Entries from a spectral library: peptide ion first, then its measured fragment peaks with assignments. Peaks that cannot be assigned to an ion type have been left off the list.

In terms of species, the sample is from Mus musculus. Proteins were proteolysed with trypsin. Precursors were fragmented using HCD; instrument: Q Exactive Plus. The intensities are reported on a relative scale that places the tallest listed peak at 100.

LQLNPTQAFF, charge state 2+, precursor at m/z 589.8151
84.045=8 (imm. Q-NH3)
86.097=70 (imm. L/I)
87.056=3 (imm. N)
101.071=12 (imm. Q)
120.081=100 (imm. F)
166.086=15 (y1)
171.112=3 (internal PT-CO)
181.097=1 (internal PT-H2O)
191.117=5 (internal AF-CO)
199.107=1 (internal PT)
200.103=1 (internal QA)
212.102=2 (internal NP)
219.112=3 (internal AF)
225.123=3 (b2-NH3)
228.134=2 (internal LN)
242.149=15 (b2)
309.155=4 (internal PTQ-H2O)
313.153=10 (y2)
325.187=13 (internal LNP)
327.165=5 (internal PTQ)
355.233=3 (b3)
356.191=2 (internal QLN)
398.203=6 (internal PTQA)
469.277=4 (b4)
512.246=1 (y4)
545.273=3 (internal PTQAF)
649.362=2 (b6-H2O)
710.345=1 (y6)
795.428=3 (b7)
866.464=4 (b8)
Chance of being right: 0.99